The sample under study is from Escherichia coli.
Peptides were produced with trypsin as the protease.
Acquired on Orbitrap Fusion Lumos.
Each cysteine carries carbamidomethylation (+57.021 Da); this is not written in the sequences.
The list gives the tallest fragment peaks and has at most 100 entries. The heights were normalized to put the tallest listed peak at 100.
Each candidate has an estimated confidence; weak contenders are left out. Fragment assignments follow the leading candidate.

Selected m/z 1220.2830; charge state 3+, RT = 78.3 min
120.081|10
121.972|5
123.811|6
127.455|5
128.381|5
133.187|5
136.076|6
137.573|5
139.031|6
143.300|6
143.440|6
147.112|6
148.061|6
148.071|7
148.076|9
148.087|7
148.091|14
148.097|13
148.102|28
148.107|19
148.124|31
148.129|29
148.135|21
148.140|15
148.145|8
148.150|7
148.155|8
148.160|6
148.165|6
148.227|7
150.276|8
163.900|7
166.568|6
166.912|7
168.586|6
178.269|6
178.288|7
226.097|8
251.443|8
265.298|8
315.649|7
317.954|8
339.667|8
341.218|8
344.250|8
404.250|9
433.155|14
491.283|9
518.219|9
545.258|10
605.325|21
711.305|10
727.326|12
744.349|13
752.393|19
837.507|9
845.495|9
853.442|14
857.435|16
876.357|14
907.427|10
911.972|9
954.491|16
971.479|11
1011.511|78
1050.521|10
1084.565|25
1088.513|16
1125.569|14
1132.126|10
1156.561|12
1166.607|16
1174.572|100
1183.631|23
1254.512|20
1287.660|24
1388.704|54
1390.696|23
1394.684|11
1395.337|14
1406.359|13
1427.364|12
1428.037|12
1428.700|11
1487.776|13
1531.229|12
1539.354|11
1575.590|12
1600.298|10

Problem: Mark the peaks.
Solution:
- 147.112: y1
- 404.250: y4
- 491.283: y5
- 605.325: y6
- 752.393: y7
- 853.442: y8
- 954.491: y9
- 1011.511: y10
- 1174.572: y11
- 1287.660: y12
- 1388.704: y13
- 1487.776: y14
- 545.258: b5
- 744.349: b7
- 857.435: b8
- 971.479: b9
- 1084.565: b10
- 1183.631: b11
- 1156.561: y11-18
- 727.326: b7-17
- 1166.607: b11-17
- 341.218: INL internal
- 433.155: TSED internal
- 120.081: imm F
- 136.076: imm Y

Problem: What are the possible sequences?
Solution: {"ITTDNAQINLVTQDVTSEDLVTLYGTTFNSSGLK": "high"}

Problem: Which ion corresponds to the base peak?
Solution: The identity of the m/z 1174.572 peak is y11: the last 11 residues (YGTTFNSSGLK), charge 1+.

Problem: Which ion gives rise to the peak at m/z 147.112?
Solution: The identity of the m/z 147.112 peak is y1: the last residue (K), charge 1+.

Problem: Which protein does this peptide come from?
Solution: Lipopolysaccharide export system protein LptC (lptC, P0ADW1), residues 129 to 162.